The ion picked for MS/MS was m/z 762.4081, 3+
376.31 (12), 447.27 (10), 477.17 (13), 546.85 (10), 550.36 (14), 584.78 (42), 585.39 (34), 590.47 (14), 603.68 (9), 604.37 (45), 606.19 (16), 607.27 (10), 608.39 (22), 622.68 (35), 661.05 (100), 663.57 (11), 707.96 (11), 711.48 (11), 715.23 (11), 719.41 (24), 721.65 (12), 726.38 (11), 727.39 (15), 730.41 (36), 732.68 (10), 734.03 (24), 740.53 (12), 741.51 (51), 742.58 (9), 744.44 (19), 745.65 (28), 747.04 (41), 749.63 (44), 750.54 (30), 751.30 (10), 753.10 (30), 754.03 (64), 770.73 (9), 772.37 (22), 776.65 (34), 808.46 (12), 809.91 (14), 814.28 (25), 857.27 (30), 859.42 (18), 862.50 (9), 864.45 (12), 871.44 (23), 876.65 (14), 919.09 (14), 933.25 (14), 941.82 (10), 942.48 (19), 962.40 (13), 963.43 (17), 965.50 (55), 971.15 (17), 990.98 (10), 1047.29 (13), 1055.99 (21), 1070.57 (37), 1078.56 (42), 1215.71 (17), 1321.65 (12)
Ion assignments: 550.36 is y4; 864.45 is y7 +NTV; 965.50 is y8 +T; 1078.56 is y9 +L; 1215.71 is y10 +H; 608.39 is y10 2+; 707.96 is y12 2+ +AQ; 971.15 is y18 2+; 772.37 is b6; 871.44 is b7 +V; 942.48 is b8 +A; 1070.57 is b9 +Q; 604.37 is b10 2+ +H; 661.05 is b11 2+ +L; 711.48 is b12 2+ +T; 1055.99 is b18 2+; 809.91 is b14-H2O 2+; 859.42 is b15-H2O 2+; 744.44 is a6
Likeliest peptide: (tmt)-DPSSVGVAQHLTNTVFIDR - confident, 99%
Modified residues: a TMT 6/10/11-plex tag on the N-terminus; Formula: C97[13C]4H162N27[15N]O32; Calculated monoisotopic mass: 2284.2014 Da; From protein: Isoform 2 of Splicing regulatory glutamine/lysine-rich protein 1 (SREK1, Q8WXA9-2); Location: 71-89; Residues whose order the peaks leave open: P2-G6, N13-V15, F16-D18

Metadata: Source organism: Homo sapiens. Sample details: run type: fraction series; strain: Jurkat; material: cells; health: T-cell acute lymphoblastic leukemia cell line; time: 4 hours; tmt channels: vehicle (DMSO) x3, ALV1 1 µM, ALV2 1 µM; fraction: 1. The peptides result from digestion with trypsin. Instrument: Orbitrap Fusion Lumos (fragmentation by CID). Low-resolution MS/MS; allow 0.5 m/z on fragment masses.